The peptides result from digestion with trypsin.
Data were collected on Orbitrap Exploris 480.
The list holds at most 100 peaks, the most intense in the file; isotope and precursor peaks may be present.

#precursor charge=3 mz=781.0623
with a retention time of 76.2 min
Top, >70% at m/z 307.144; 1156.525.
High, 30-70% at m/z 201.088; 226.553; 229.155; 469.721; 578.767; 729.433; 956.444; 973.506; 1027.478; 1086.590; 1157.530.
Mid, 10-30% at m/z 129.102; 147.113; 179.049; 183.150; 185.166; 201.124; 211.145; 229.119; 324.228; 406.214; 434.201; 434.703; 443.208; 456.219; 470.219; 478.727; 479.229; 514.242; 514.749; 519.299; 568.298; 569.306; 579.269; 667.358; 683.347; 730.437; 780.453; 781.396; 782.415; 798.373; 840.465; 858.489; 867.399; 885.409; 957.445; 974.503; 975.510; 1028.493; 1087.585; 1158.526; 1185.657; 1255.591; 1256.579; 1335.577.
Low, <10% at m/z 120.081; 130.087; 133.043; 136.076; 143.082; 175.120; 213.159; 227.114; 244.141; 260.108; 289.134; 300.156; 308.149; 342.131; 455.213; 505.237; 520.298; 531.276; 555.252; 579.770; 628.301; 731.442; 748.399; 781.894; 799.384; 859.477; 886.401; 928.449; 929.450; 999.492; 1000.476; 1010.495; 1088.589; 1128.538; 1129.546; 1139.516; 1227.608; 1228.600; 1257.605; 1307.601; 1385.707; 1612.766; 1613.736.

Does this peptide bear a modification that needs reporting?
Yes. Mods: carbamidomethylation on C20.

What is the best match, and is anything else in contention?
SRPDINDSAAEVLDEPILVC(cam)K
ID confidence: high, 99%

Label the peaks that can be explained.
147.11 = y1+; 307.14 = y2+; 406.21 = y3+; 519.30 = y4+; 729.43 = y6+; 858.49 = y7+; 973.51 = y8+; 1086.59 = y9+; 1185.66 = y10+; 244.14 = b2+; 456.22 = b4+; 569.31 = b5+; 683.35 = b6+; 798.37 = b7+; 885.41 = b8+; 443.21 = b8++; 956.44 = b9+; 478.73 = b9++; 1027.48 = b10+; 514.24 = b10++; 1156.53 = b11+; 578.77 = b11++; 1255.59 = b12+; 628.30 = b12++; 1612.77 = b15+; 129.10 = y1-H2O+; 130.09 = y1-NH3+; 289.13 = y2-H2O+; 840.47 = y7-H2O+; 227.11 = b2-NH3+; 867.40 = b8-H2O+; 434.20 = b8-H2O++; 469.72 = b9-H2O++; 505.24 = b10-H2O++; 1139.52 = b11-NH3+; 928.45 = a9+; 999.49 = a10+; 1128.54 = a11+; 143.08 = int AA; 183.15 = int PI-CO; 185.17 = int VL-CO; 201.09 = int AE; 201.12 = int DI-CO; 211.15 = int PI; 213.16 = int VL; 229.12 = int DI; 260.11 = int VC(cam); 300.16 = int AEV; 324.23 = int PIL; 342.13 = int DEP; 455.21 = int LDEP; 133.04 = imm. C(cam); 308.15 = y2+ 13C; 434.70 = b8-H2O++ 13C; 470.22 = b9-H2O++ 13C; 479.23 = b9++ 13C; 514.75 = b10++ 13C; 520.30 = y4+ 13C; 579.27 = b11++ 13C; 579.77 = b11++ 13C2; 730.44 = y6+ 13C; 731.44 = y6+ 13C2; 799.38 = b7+ 13C; 929.45 = a9+ 13C; 957.45 = b9+ 13C; 974.50 = y8+ 13C; 975.51 = y8+ 13C2; 1087.59 = y9+ 13C; 1088.59 = y9+ 13C2; 1129.55 = a11+ 13C; 1157.53 = b11+ 13C; 1158.53 = b11+ 13C2